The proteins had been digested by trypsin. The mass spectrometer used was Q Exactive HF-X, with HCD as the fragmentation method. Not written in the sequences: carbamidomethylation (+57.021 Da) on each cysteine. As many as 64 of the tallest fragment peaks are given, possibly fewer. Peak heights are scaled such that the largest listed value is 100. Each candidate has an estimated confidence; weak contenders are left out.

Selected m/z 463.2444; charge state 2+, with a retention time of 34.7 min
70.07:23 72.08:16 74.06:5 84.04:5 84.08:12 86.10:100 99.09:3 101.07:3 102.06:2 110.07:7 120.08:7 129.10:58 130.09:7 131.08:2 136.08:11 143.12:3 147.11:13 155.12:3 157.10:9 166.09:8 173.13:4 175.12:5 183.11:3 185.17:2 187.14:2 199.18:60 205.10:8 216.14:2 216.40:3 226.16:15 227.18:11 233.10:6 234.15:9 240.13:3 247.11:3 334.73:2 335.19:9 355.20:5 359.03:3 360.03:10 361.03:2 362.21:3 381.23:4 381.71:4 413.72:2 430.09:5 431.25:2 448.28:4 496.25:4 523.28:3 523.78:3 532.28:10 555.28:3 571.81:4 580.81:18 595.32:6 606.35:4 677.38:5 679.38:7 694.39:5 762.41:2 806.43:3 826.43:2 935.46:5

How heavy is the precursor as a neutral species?
It comes to 924.474 Da, via (m/z − 1.00728) × 2.

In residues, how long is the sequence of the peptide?
9 residues in total.

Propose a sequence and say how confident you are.
VM(ox)GFIGGTK (confidence 98%)

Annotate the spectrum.
72.08: V immonium
74.06: T immonium
84.08: K-NH3 immonium
86.10: L/I immonium
120.08: F immonium
129.10: y_1-H2O
130.09: y_1-NH3
147.11: y_1
183.11: b_2-CH4SO
240.13: b_3-CH4SO
247.11: b_2
362.21: y_4
381.71: y_8-CH4SO++
413.72: y_8++
431.25: parent-CH4SO++
679.38: y_7
762.41: y_8-CH4SO
826.43: y_8

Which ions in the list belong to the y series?
y1, y4, y7 and y8.

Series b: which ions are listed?
b2.

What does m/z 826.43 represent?
The peak at m/z 826.43 is y_8: the last 8 residues (MGFIGGTK), charge 1+.